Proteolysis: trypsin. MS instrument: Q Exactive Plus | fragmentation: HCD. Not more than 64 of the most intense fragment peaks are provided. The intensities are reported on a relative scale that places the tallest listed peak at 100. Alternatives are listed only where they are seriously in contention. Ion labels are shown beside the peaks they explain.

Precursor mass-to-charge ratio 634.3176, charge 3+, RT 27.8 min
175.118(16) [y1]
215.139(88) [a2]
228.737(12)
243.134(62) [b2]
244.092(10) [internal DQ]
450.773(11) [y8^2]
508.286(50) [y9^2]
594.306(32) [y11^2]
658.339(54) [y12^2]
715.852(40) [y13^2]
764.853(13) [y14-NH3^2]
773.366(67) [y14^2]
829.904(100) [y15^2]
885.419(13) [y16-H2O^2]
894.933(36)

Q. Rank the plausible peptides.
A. LEIDDQGDDRAQVLASR (confidence 99%)

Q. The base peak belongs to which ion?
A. The signal at m/z 829.904 is annotated y15^2: the last 15 residues (IDDQGDDRAQVLASR), charge 2+.

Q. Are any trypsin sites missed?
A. 1: after R10.

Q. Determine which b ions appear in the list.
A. b2.